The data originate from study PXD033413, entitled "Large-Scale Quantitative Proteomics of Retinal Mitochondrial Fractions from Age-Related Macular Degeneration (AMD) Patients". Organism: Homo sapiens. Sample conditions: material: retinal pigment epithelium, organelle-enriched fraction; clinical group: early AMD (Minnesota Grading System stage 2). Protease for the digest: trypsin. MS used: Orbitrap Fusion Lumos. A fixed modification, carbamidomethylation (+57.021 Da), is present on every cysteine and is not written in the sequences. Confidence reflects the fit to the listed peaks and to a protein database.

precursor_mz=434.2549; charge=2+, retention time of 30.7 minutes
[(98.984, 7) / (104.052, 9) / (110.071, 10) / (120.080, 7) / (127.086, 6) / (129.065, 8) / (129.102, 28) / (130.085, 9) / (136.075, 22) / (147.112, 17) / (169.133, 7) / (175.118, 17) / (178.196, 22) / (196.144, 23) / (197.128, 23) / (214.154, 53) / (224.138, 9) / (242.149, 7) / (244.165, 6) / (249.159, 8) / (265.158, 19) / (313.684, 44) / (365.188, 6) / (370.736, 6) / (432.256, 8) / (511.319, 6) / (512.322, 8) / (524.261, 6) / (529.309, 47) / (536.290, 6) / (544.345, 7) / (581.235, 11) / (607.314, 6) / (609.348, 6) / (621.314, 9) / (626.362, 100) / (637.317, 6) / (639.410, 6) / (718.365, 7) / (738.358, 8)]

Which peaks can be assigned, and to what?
[(175.118, "y1 +R"), (432.256, "y4 +SVA"), (529.309, "y5 +P"), (265.158, "y5^2+"), (626.362, "y6 +P"), (313.684, "y6^2+"), (242.149, "b2 +QL"), (224.138, "b2-H2O"), (214.154, "a2")]

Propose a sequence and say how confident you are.
- QLPPSVAR - 95%

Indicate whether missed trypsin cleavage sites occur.
No.

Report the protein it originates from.
Ubiquinone biosynthesis monooxygenase COQ6, mitochondrial (COQ6, Q9Y2Z9), residues 330 to 337.

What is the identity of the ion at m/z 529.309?
That's y5 at m/z 529.309, in other words the last 5 residues (PSVAR), charge 1+.